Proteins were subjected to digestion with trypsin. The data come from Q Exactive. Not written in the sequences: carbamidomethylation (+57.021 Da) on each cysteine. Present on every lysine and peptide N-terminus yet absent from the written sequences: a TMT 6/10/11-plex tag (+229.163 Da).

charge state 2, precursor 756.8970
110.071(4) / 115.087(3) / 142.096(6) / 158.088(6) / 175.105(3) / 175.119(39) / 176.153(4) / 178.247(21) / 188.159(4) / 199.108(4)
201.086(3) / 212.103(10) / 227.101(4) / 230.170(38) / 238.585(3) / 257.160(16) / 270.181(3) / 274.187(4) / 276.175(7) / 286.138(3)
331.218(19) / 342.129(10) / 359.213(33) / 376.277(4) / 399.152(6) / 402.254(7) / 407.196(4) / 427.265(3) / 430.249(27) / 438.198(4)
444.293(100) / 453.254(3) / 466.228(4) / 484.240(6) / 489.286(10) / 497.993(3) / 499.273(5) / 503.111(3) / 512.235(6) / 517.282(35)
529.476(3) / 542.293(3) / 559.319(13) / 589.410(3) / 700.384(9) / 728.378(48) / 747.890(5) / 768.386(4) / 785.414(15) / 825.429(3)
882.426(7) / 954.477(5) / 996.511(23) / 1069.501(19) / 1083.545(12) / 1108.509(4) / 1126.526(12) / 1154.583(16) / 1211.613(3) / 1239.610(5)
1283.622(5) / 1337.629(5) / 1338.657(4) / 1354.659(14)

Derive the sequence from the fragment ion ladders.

The precursor at m/z 756.8970 with charge 2+ has a neutral mass of 1511.779 Da.

y series read C-terminus first; origin at water plus a proton (19.018):
y1 175.119: +156.101 = R
y2 274.187: +99.068 = V
y4 444.293: +170.106 = possibly A + V, or G + L/I (order not shown)
y5 559.319: +115.026 = D
y7 785.414: +226.095 = possibly E + P (order not shown)
y9 996.511: +211.097 = possibly N + P (order not shown)
y10 1083.545: +87.034 = S
y11 1154.583: +71.038 = A
Last y ion to MH+: 358.20 = E with the terminal +229.16

In the b series, reading runs from the N-terminus and begins at a proton (1.007):
b1 359.213: +358.206 = E with the terminal +229.16
b2 430.249: +71.036 = A
b3 517.282: +87.033 = S
b5 728.378: +211.096 = possibly N + P (order not shown)
b6 825.429: +97.051 = P
b7 954.477: +129.048 = E
b8 1069.501: +115.024 = D
b9 1126.526: +57.025 = G
b10 1239.610: +113.084 = L/I
Between the last b ion and the whole peptide (MH+ - H2O): 255.17 = possibly R + V (order not shown)

Sequence with mass gaps: EAS{211.096}PEDGLVR. Each L may be isoleucine.

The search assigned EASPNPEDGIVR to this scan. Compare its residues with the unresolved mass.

- PN: calculated 211.096, observed 211.096
The whole peptide comes to 1511.778 Da, against 1511.779 measured.

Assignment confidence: confident, 99%
Peaks accounted for: y_4 (444.293); b_5 (728.378); y_1 (175.119); whole tag (230.170); b_3 (517.282); b_1 (359.213); b_2 (430.249); y_9 (996.511); b_8 (1069.501); a_1 (331.218); y_11 (1154.583); y_2-NH3 (257.160); y_7 (785.414); y_5 (559.319); b_9 (1126.526); y_10 (1083.545); a_3 (489.286); internal PED (342.129); internal PN (212.103); a_5 (700.384); a_2 (402.254); y_8-NH3 (882.426); internal PEDG (399.152); internal PEDGI (512.235); b_10 (1239.610); b_7 (954.477); b_3-H2O (499.273); precursor-H2O^2 (747.890); y_2 (274.187); y_7-NH3 (768.386); internal PE (227.101); b_9-H2O (1108.509); internal PE-CO (199.108); internal PNPE (438.198); internal GIV (270.181); y_5-NH3 (542.293); y_4-NH3 (427.265); b_6 (825.429); a_10 (1211.613); internal DGI (286.138)